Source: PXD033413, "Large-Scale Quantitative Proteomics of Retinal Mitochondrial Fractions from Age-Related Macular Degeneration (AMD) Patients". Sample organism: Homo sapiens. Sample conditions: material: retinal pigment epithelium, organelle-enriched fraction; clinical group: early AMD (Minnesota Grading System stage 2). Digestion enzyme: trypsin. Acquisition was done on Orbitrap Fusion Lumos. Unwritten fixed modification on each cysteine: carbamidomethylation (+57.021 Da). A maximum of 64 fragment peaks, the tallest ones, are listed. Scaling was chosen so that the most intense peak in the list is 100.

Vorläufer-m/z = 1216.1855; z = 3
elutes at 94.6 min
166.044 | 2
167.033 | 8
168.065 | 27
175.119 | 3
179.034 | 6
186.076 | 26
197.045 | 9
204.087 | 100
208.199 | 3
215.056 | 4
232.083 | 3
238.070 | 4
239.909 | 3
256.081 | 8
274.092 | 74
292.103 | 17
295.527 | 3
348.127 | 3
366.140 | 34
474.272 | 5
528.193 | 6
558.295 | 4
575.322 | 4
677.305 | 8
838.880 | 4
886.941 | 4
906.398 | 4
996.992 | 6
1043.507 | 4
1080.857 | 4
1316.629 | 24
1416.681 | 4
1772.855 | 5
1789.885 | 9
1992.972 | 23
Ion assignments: 175.119 y1, 677.305 y5, 1316.629 y11, 474.272 b4, 575.322 b5, 558.295 b5-NH3, 168.065 ox HexNAc-2H2O, 186.076 ox HexNAc-H2O, 204.087 ox HexNAc, 274.092 ox NeuAc-H2O, 292.103 ox NeuAc, 366.140 ox HexHexNAc, 528.193 ox Hex2HexNAc, 996.992 Y1²⁺, 1789.885 Y0, 1992.972 Y1
Rank 1: FLNVTPNVEVNVECR carrying about 1857 Da of N-glycan of unsettled composition
Confidence: fairly high, 90%
Competing matches: n/a
Observed mass: 3645.535 Da